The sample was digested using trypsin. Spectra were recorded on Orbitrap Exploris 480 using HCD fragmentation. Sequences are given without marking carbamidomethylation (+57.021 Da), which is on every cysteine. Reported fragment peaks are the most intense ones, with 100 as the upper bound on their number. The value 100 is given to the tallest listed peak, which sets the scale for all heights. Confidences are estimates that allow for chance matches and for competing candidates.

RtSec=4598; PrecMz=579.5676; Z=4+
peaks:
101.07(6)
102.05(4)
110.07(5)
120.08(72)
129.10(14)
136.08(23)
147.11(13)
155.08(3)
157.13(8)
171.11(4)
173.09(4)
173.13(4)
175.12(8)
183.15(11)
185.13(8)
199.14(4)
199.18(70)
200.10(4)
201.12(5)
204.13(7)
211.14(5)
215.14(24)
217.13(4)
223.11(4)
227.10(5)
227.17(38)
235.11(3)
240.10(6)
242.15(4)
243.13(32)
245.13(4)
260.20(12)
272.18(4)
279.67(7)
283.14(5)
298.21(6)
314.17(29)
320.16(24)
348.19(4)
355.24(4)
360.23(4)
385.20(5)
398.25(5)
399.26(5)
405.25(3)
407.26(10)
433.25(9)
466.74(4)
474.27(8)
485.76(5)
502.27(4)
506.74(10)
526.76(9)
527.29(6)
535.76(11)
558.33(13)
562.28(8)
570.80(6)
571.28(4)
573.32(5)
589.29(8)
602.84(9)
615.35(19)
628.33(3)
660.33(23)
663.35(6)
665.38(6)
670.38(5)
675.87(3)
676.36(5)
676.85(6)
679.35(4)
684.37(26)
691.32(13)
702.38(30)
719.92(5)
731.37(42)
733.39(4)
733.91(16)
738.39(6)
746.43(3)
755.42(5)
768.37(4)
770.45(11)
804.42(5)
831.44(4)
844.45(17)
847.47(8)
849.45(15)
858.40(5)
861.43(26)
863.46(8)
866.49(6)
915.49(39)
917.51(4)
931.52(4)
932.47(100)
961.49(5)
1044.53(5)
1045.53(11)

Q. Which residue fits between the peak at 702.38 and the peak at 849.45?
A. Between the peaks lies a gap of 147.07, matching phenylalanine (F), for which the residue mass is 147.07.

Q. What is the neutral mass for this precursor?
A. By the relation M = (m/z − 1.00728) × 4, M is 2314.241 Da.

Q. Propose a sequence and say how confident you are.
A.
1. AGLREPNKPIGAYVFSGPTGVGK | firm

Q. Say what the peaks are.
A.
| m/z | ion |
|---|---|
| 147.11 | y1 |
| 204.13 | y2 |
| 360.23 | y4 |
| 558.33 | y6 |
| 279.67 | y6^2 |
| 615.35 | y7 |
| 702.38 | y8 |
| 849.45 | y9 |
| 242.15 | b3 |
| 398.25 | b4 |
| 527.29 | b5 |
| 738.39 | b7 |
| 866.49 | b8 |
| 602.84 | b12^2 |
| 684.37 | b13^2 |
| 733.91 | b14^2 |
| 129.10 | y1-H2O |
| 831.44 | y9-H2O |
| 675.87 | b13-NH3^2 |
| 101.07 | a2 |
| 102.05 | immonium E |
| 120.08 | immonium F |
| 136.08 | immonium Y |
Probable co-eluting peptide: LEALAADLGER/2 at m/z 579.31, with y1 175.12, b2 243.13, b3 314.17, y4 474.27, y6 660.33, y7 731.37, y8 844.45, y9 915.49, y10 1044.53